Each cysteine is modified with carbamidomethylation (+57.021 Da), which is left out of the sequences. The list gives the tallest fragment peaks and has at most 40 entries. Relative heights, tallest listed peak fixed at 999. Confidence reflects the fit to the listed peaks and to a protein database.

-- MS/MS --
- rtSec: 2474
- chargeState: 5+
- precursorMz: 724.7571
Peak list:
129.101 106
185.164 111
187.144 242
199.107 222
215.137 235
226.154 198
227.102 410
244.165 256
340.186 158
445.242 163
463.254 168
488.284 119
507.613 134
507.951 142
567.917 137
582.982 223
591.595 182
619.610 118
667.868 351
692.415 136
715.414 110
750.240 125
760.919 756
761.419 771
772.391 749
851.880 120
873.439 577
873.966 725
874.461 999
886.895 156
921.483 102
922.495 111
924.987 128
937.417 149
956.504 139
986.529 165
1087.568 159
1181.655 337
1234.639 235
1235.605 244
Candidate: CPM(ox)SEEPKKETPAAEATPEPEIPKPEEIPFPK [highly likely, 90%]
Chemical formula: C160H251N37O54S2
Protein: STI1 domain-containing protein (hip-1, G5EE04)
Protein's organism: Caenorhabditis elegans
Measured neutral mass: 3618.749 Da
Fragment assignments: [(129.101, "y1-H2O"), (226.154, "y2-H2O"), (244.165, "y2"), (340.186, "int PEI"), (488.284, "y4"), (507.613, "y13^3"), (507.951, "y13^3 isotope"), (567.917, "b15^3"), (582.982, "y15^3"), (591.595, "b16^3"), (750.240, "b6"), (760.919, "y13^2"), (761.419, "y13^2 isotope"), (873.966, "y15^2"), (874.461, "y15^2 isotope"), (886.895, "b16^2"), (937.417, "b17^2"), (956.504, "y8"), (1181.655, "y10")]

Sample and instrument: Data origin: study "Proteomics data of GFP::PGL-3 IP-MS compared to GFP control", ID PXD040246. Sample from Caenorhabditis elegans. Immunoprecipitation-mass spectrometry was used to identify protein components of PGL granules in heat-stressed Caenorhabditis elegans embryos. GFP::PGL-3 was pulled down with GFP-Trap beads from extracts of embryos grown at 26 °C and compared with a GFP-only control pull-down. Experimental condition: material: embryos; treatment: heat stress (26 °C); extract: GFP-Trap immunoprecipitation. Peptides were produced with trypsin as the protease. The instrument in this experiment was Orbitrap Exploris 480; ions were fragmented by HCD.